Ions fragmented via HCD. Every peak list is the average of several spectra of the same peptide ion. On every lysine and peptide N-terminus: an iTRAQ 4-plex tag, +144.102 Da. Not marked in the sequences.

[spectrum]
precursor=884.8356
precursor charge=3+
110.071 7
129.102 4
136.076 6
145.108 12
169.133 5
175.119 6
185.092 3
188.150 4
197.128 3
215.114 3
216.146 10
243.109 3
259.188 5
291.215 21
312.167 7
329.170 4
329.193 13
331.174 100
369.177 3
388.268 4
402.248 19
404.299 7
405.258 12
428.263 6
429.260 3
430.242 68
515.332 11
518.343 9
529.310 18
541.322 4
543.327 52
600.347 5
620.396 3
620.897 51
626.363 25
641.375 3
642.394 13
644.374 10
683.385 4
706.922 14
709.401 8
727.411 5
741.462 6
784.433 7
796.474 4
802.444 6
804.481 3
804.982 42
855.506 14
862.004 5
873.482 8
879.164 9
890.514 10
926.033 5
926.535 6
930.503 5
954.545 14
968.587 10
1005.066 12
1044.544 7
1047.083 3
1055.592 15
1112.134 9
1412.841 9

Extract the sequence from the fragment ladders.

The precursor appears at m/z 884.8356 with charge 3+; its neutral mass is 2651.485 Da.

The y-ion series, read from the C-terminus, with a start of 19.018 (water plus a proton):
y1 175.119: +156.101 = R
y3 329.193: +154.074 = maybe G + P; order not shown
y4 428.263: +99.070 = V
y5 529.310: +101.047 = T
y6 642.394: +113.084 = L/I
y7 741.462: +99.068 = V
y8 855.506: +114.044 = N
y9 968.587: +113.081 = L/I
y 1412.841: +444.254 = an unassigned stretch
Beyond the last y ion, up to the whole peptide (MH+): 1239.65 = an unassigned stretch

b-ion ladder, read starting at the N-terminus, from a single proton (1.007):
b1 216.146: +215.139 = A with the terminal +144.10
b2 331.174: +115.028 = D
b3 430.242: +99.068 = V
b4 543.327: +113.085 = L/I
b5 644.374: +101.047 = T
b7 802.444: +158.070 = maybe A + S, or G + T; order not shown
b8 873.482: +71.038 = A
b9 930.503: +57.021 = G
b10 1044.544: +114.041 = N

b 1044.544 plus y 1412.841 differs from the neutral mass plus two protons by 196.11 = maybe P + V; order not shown

Together the steps give ADVLT(158.070 Da)AGN(196.11 Da)(444.254 Da)LNVLTV(154.074 Da)R, with each open stretch written as its mass. Any L could be I.

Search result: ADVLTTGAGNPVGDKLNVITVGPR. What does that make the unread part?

158.070 Da is TG, whose residues add up to 158.069.
196.11 Da is PV, whose residues add up to 196.121.
444.254 Da is GDK(itraq4), whose residues add up to 444.245.
154.074 Da is GP, whose residues add up to 154.074.
Calculated mass 2651.485 Da; observed 2651.485 Da.

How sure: secure
Matched peaks: cleaved tag at 145.108, int(PV-CO) at 169.133, y1 at 175.119, a1 at 188.150, int(PV) at 197.128, b1 at 216.146, int(AGN) at 243.109, y3-NH3 at 312.167, y3 at 329.193, b2 at 331.174, int(PVGD) at 369.177, a3 at 402.248, y4 at 428.263, y4 iso1 at 429.260, b3 at 430.242, a4 at 515.332, y5 at 529.310, b4 at 543.327, y10 2+ at 620.897, b5-H2O at 626.363, int(PVGDK) at 641.375, y6 at 642.394, b5 at 644.374, y12 2+ at 706.922, b6-H2O at 727.411, y7 at 741.462, b7-H2O at 784.433, y14-NH3 2+ at 796.474, b7 at 802.444, y14 2+ at 804.982, y8 at 855.506, y15 2+ at 862.004, b8 at 873.482, p-NH3 3+ at 879.164, y16 2+ at 890.514, y17 2+ at 926.033, y17 2+ iso1 at 926.535, b9 at 930.503, y18 2+ at 954.545, y9 at 968.587, y19 2+ at 1005.066, b10 at 1044.544, y20-NH3 2+ at 1047.083, y20 2+ at 1055.592, y21 2+ at 1112.134, y12 at 1412.841